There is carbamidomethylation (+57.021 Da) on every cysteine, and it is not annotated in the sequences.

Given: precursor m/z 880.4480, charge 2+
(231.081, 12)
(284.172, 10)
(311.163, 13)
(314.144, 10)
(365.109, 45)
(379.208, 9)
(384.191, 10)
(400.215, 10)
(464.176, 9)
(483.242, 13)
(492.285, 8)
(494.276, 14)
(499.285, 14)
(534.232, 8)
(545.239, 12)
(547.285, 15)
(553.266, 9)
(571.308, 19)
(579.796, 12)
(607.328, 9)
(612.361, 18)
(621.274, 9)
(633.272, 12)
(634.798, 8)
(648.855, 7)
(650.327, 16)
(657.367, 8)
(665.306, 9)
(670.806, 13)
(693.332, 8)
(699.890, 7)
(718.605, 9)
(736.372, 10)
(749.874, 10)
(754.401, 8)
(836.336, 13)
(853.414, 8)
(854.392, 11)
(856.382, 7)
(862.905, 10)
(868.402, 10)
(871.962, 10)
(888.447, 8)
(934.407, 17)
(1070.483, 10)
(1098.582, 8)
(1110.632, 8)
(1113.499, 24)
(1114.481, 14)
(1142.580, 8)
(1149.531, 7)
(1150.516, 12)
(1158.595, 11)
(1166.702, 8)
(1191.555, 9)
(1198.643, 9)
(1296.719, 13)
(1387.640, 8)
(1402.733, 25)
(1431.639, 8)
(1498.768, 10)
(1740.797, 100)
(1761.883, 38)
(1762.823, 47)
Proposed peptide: VAAVSAIGGVVSDAVVCGE
P(correct): 0.85
Alternative assignments: -
Formula: C74H126N20O27S; Precursor error: -0.4 ppm; Intensity explained: 14%; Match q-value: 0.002; From protein: Feruloyl-CoA synthetase (CCNA_00395, A0A0H3C4G9); Position in protein: 480-498; Specificity: one end was not made by the enzyme
Interpreted peaks:
365.109 → y3
464.176 → y4
499.285 → b6
545.239 → y5-H2O
612.361 → b7
836.336 → y8
1296.719 → b15

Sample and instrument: The sample originates from Caulobacter vibrioides NA1000. Experimental condition: strain: NA1000; medium: PYE. Protein digestion was performed with trypsin. Acquisition instrument: timsTOF Pro.